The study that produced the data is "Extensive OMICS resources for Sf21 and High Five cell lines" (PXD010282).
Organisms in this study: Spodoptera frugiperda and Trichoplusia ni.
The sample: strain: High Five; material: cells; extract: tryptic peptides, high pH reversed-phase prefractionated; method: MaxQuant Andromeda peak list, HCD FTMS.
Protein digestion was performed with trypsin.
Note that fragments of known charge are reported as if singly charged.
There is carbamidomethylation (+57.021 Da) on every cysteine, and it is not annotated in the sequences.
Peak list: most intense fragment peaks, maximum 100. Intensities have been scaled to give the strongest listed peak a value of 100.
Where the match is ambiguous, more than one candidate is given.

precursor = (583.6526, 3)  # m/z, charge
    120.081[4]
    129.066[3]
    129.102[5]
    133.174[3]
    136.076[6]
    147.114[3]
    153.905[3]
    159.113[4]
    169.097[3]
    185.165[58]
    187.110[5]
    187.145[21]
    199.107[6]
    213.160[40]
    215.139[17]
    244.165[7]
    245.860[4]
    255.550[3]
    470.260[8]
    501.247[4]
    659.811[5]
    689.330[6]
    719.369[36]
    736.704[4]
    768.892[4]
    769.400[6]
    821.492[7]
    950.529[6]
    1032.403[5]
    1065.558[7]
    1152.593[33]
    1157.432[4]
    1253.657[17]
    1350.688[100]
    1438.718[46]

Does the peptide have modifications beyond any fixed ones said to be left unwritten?
No.

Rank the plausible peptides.
VLVSPTSDEYELLRK
Estimated confidence: very strong

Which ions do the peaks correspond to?
147.114: y1; 821.492: y6; 950.529: y7; 1065.558: y8; 1152.593: y9; 1253.657: y10; 1350.688: y11; 719.369: y12++; 768.892: y13++; 213.160: b2; 129.102: y1-H2O; 185.165: a2; 159.113: internal-VS-CO; 169.097: internal-VS-H2O; 187.110: internal-VS; 199.107: internal-PT; 136.076: imm. Y; 769.400: y13++ isotope